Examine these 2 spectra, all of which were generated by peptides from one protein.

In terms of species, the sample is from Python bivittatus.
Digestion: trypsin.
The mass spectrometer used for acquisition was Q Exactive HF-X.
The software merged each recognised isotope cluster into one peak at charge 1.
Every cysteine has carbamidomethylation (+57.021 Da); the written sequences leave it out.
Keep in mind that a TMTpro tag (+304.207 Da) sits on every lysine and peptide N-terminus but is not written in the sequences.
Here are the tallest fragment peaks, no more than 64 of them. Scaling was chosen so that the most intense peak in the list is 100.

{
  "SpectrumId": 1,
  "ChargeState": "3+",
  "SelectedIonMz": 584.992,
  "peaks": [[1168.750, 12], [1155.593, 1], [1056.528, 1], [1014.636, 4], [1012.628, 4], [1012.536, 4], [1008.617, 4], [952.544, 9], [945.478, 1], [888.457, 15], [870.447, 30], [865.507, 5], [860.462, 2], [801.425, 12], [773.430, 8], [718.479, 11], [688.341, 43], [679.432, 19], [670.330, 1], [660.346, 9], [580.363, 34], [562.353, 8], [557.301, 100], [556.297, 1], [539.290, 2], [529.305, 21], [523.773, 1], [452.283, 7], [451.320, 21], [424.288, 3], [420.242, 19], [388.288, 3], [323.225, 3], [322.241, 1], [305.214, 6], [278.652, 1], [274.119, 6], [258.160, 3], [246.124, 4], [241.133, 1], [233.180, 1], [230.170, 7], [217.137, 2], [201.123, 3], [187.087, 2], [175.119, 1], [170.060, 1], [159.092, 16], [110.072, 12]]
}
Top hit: DHMISWVEK
Confidence: 0.99
Labelled peaks: 451.320 y1 | 580.363 y2 | 679.432 y3 | 865.507 y4 | 952.544 y5 | 420.242 b1 | 557.301 b2 | 688.341 b3 | 801.425 b4 | 888.457 b5 | 562.353 y2-H2O | 539.290 b2-H2O | 670.330 b3-H2O | 870.447 b5-H2O | 1056.528 b6-H2O | 1155.593 b7-H2O | 529.305 a2 | 660.346 a3 | 773.430 a4 | 860.462 a5 | 201.123 internal-IS | 246.124 internal-SW-CO | 274.119 internal-SW | 110.072 imm H | 159.092 imm W | 305.214 cleaved tag

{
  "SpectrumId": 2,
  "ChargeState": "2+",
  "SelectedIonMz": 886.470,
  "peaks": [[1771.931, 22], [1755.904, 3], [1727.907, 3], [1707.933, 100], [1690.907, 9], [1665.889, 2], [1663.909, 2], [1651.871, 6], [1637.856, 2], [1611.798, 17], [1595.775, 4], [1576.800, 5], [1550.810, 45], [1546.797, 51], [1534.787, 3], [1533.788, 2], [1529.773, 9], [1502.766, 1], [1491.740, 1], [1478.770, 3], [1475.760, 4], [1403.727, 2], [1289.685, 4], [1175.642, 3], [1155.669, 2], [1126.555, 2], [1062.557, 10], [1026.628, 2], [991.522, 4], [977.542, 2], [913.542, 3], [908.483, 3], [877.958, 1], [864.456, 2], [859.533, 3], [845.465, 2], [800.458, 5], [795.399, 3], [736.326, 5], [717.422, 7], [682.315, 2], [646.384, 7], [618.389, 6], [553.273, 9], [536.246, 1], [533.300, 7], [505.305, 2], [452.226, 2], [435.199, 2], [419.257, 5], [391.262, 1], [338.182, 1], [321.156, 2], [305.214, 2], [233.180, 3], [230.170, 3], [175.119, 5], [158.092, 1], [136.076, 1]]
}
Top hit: NNIAM(ox)ILETNYR
Confidence: 0.99
Labelled peaks: 175.119 y1 | 338.182 y2 | 452.226 y3 | 553.273 y4 | 682.315 y5 | 795.399 y6 | 908.483 y7 | 1126.555 y9 | 419.257 b1 | 533.300 b2 | 646.384 b3 | 717.422 b4 | 864.456 b5 | 977.542 b6 | 158.092 y1-NH3 | 321.156 y2-NH3 | 435.199 y3-NH3 | 536.246 y4-NH3 | 991.522 y8-CH4SO | 1062.557 y9-CH4SO | 1175.642 y10-CH4SO | 1289.685 y11-CH4SO | 800.458 b5-CH4SO | 913.542 b6-CH4SO | 1026.628 b7-CH4SO | 1155.669 b8-CH4SO | 391.262 a1 | 505.305 a2 | 618.389 a3 | 877.958 precursor-NH3(2+) | 1771.931 precursor | 136.076 imm Y | 305.214 cleaved tag

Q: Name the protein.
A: ATP synthase subunit b (ATP5PB, A0A9F2KV11).

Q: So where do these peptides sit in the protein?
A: NNIAMILETNYR (174-185), DHMISWVEK (215-223).

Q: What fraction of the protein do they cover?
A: The covered part amounts to 21 of 256 residues (8%).